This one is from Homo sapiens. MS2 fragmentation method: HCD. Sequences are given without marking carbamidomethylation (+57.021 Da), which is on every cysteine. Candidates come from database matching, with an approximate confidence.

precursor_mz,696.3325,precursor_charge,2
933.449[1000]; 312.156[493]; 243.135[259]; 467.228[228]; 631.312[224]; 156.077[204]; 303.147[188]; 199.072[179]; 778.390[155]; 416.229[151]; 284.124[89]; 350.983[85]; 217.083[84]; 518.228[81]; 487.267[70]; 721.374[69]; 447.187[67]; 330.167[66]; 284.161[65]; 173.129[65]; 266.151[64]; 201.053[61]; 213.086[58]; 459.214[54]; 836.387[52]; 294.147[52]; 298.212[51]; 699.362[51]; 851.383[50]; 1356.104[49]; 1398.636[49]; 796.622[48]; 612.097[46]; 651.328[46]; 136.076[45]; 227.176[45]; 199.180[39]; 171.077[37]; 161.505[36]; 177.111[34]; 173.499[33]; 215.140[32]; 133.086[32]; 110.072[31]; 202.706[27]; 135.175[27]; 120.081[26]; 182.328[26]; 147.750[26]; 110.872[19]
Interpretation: ESLEPDAYALFH
Estimated confidence: almost certain, 99%
Modifications: none; Calculated monoisotopic mass: 1390.6405 Da; Error: +7.1 ppm; Cleavages seen: 9 of 11; Precursor neutral mass: 1390.650 Da
Assignments:
933.449[1000] y8; 312.156[493] b3-H2O; 243.135[259] int. LE; 467.228[228] y8^2+; 631.312[224] int. PDAYAL; 156.077[204] y1; 303.147[188] y2; 199.072[179] b2-H2O; 778.390[155] none; 416.229[151] y3; 284.124[89] int. PDA; 350.983[85] none; 217.083[84] b2; 518.228[81] int. PDAYA; 487.267[70] y4; 721.374[69] y6; 447.187[67] int. PDAY; 330.167[66] b3; 284.161[65] none; 173.129[65] none; 266.151[64] none; 201.053[61] none; 213.086[58] int. PD; 459.214[54] b4; 836.387[52] y7; 294.147[52] none; 298.212[51] none; 699.362[51] none; 851.383[50] none; 1356.104[49] none; 1398.636[49] none; 796.622[48] none; 612.097[46] none; 651.328[46] none; 136.076[45] Y immonium; 227.176[45] none; 199.180[39] none; 171.077[37] none; 161.505[36] none; 177.111[34] none; 173.499[33] none; 215.140[32] int. LE-CO; 133.086[32] none; 110.072[31] H immonium; 202.706[27] none; 135.175[27] none; 120.081[26] F immonium; 182.328[26] none; 147.750[26] none; 110.872[19] none